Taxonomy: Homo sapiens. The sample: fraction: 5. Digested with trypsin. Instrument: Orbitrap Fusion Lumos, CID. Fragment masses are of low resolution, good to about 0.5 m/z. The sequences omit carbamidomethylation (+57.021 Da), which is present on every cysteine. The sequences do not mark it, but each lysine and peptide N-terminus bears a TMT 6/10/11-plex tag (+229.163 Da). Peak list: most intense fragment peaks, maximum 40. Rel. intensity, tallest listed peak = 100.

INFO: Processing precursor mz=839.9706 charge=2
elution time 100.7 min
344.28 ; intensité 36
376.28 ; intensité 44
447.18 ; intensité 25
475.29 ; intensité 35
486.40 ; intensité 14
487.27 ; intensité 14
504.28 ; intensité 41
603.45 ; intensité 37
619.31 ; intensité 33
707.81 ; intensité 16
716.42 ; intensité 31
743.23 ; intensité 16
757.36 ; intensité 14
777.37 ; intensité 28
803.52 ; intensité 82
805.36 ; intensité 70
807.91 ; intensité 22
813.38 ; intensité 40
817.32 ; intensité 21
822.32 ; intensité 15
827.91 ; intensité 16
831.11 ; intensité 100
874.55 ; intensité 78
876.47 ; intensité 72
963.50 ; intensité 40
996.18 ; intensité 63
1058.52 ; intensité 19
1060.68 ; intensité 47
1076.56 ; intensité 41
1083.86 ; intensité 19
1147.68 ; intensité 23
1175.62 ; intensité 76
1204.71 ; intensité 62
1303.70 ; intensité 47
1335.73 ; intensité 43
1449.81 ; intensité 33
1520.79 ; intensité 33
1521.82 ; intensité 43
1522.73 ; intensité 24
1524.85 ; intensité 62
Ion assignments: y1 +K at 376.28, y3 +VQ at 603.45, y4 +L at 716.42, y5 +S at 803.52, y6 +A at 874.55, y7 +W at 1060.68, y8 +S at 1147.68, y9 +G at 1204.71, y10 +M at 1335.73, b1 +N at 344.28, b2 +M at 475.29, b4 +GS at 619.31, b5 +W at 805.36, b6 +A at 876.47, b7 +S at 963.50, b8 +L at 1076.56, b9 +V at 1175.62, b10 +Q at 1303.70, y2-18 at 486.40, b8-18 at 1058.52, a2 at 447.18, a5 at 777.37, a3 or y2 at 504.28, precursor-18(2+) at 831.11
Candidates: {"NMGSWASLVQK": "99%"}
Modifications: only the fixed ones
Chemical formula: C69[13C]8H125N17[15N]2O20S
Calculated mass: 1677.9278 Da
Matched intensity: 71%
Bond coverage: 10 of 10
Source protein: Bromodomain-containing protein 4 (BRD4, O60885)
Taxon: Homo sapiens
Neutral mass: 1677.927 Da
Residues the ladder does not order: none